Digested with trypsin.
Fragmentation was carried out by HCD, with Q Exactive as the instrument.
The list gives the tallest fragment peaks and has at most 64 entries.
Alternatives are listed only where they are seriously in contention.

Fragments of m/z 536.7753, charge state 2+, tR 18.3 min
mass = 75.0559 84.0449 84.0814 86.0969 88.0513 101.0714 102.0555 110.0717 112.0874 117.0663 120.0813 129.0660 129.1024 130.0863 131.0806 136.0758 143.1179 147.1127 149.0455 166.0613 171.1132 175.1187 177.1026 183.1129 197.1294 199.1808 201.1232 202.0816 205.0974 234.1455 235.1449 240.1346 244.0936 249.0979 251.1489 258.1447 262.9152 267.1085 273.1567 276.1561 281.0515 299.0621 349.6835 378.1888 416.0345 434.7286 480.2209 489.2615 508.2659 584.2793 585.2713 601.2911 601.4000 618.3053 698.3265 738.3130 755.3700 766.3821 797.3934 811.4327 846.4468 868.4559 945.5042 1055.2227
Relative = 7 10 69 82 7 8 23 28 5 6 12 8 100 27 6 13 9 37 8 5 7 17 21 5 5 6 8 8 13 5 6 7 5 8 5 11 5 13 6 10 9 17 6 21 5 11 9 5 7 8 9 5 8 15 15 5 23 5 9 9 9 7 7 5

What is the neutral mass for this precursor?
First m/z − 1.00728, then × 2: 1071.536 Da.

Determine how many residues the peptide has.
Residues: 9.

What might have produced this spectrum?
#1 GFLHENVEK (confidence 0.99)

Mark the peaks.
147.1127	y1
276.1561	y2
489.2615	y4
618.3053	y5
755.3700	y6
378.1888	y6++
868.4559	y7
434.7286	y7++
508.2659	y8++
205.0974	b2
584.2793	b5
698.3265	b6
797.3934	b7
129.1024	y1-H2O
130.0863	y1-NH3
258.1447	y2-H2O
601.2911	y5-NH3
177.1026	a2
244.0936	internal EN
249.0979	internal HE-H2O
251.1489	internal LH
267.1085	internal HE
480.2209	internal HENV
84.0449	imm(E-H2O)
84.0814	imm(K-NH3)
86.0969	imm(L/I)
102.0555	imm(E)
110.0717	imm(H)
120.0813	imm(F)